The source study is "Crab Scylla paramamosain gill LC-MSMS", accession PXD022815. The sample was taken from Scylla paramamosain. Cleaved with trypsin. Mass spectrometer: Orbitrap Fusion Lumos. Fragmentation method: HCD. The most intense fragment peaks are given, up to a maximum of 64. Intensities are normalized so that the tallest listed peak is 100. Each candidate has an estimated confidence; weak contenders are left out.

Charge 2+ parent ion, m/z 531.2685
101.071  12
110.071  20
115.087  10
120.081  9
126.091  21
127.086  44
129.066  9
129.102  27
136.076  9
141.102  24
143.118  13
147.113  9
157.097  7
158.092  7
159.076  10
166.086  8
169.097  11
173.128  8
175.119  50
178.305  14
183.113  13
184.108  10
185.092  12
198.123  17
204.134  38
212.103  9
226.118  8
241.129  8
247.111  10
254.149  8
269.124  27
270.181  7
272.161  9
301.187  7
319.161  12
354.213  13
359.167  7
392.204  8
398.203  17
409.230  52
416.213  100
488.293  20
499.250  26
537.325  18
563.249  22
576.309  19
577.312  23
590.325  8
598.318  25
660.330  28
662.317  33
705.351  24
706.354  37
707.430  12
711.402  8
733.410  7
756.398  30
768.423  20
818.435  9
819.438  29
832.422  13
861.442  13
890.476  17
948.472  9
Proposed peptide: GATGIVM[Oxidation]PDGK
Confidence in the match: almost certain, 99%
Modified residues: oxidation on M7; Chemical formula: C44H76N12O16S; Share of listed intensity explained: 37%; Cleavages seen: 8 of 10; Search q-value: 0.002; Precursor neutral mass: 1060.522 Da; Stretches of unproven order: G1-A2, G4-I5
What each peak is:
101.071  a2
129.066  b2
129.102  y1-H2O
147.113  y1
204.134  y2
212.103  b3-H2O
254.149  internal TGI-H2O
269.124  b4-H2O
270.181  internal GIV
272.161  internal TGI
319.161  y3
398.203  y4-H2O
416.213  y4
499.250  y5-CH4SO
563.249  y5
598.318  y6-CH4SO
662.317  y6
711.402  y7-CH4SO
768.423  y8-CH4SO
832.422  y8